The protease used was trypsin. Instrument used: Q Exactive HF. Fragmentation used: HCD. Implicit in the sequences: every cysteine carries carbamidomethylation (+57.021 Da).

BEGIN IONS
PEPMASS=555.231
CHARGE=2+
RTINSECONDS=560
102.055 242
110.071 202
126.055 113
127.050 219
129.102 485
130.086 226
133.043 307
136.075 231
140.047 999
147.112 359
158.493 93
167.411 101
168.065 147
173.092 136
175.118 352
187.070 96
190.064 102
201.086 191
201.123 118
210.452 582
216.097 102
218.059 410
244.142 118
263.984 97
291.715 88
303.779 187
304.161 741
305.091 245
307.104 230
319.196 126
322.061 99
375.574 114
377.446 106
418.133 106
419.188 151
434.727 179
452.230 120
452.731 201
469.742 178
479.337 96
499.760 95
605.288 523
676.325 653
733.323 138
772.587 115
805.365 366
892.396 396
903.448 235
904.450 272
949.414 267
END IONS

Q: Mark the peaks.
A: {"175.118": "y1 +R", "304.161": "y2 +E", "419.188": "y3 +D", "605.288": "y5 +SV", "676.325": "y6 +A", "805.365": "y7 +E", "892.396": "y8 +S", "949.414": "y9 +G", "218.059": "b2 +CG", "305.091": "b3 +S", "133.043": "a1", "190.064": "a2", "102.055": "Imm-E"}

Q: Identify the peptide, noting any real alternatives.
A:
- CGSEASVDER (prob. 99%)

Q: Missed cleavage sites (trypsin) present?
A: No.

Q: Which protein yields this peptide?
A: Gelsolin-like protein 1 isoform X1 (LOC116300252, A0A6P8IE70, Actinia tenebrosa), residues 323 to 332.